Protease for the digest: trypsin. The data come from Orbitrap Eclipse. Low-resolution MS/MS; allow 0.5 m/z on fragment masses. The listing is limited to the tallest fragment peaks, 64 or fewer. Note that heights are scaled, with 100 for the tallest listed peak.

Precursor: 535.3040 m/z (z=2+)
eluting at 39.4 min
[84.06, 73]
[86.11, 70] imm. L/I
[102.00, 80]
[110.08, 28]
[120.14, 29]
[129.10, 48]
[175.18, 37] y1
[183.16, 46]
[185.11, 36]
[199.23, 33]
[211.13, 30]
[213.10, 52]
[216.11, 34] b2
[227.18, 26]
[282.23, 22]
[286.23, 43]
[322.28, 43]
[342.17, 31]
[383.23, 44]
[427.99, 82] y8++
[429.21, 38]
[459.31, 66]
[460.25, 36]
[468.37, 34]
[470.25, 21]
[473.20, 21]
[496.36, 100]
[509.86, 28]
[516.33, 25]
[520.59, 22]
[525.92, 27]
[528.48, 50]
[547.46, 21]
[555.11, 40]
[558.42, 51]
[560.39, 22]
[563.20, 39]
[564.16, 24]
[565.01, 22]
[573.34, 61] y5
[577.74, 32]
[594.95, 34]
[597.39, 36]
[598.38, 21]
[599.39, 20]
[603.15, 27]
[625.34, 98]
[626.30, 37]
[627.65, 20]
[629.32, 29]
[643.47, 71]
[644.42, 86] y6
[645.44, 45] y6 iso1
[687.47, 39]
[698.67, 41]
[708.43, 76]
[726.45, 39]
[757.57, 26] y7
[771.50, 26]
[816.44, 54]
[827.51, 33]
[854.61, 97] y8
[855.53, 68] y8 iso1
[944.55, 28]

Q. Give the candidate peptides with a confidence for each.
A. TNPLALSTPR 0.99

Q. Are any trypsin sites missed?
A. Zero.

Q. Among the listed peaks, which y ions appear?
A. y1, y5, y6, y7 and y8.